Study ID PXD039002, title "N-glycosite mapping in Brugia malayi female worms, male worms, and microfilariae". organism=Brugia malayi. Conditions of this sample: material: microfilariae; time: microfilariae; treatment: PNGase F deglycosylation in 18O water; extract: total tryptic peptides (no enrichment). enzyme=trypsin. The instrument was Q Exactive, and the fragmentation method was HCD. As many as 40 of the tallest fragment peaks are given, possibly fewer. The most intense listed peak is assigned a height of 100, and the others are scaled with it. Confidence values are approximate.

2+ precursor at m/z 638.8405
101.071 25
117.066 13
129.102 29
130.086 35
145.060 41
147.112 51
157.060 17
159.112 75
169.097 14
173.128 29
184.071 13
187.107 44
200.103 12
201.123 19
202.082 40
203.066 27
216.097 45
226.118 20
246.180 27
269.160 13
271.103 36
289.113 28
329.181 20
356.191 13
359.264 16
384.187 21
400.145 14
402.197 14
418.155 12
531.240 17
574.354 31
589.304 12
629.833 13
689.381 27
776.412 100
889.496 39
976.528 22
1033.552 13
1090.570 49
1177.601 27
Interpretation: VSGGSLSDSQLVK - high
Modified residues: none
Explained intensity: 86%
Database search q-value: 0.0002
Observed mass: 1275.666 Da
Peak identities: imm(Q) 101.071, int SG-CO 117.066, y1-H2O 129.102, y1-NH3 130.086, int SG 145.060, y1 147.112, a2 159.112, b2-H2O 169.097, int SL-CO 173.128, int SGG-H2O 184.071, b2 187.107, int SL 201.123, int SGG 202.082, int SD 203.066, int SQ 216.097, b3-H2O 226.118, y2 246.180, int SGGS 289.113, int SQL 329.181, y3 359.264, int SDSQ 418.155, y5 574.354, y12(2+) 589.304, parent-H2O(2+) 629.833, y6 689.381, y7 776.412, y8 889.496, y9 976.528, y10 1033.552, y11 1090.570, y12 1177.601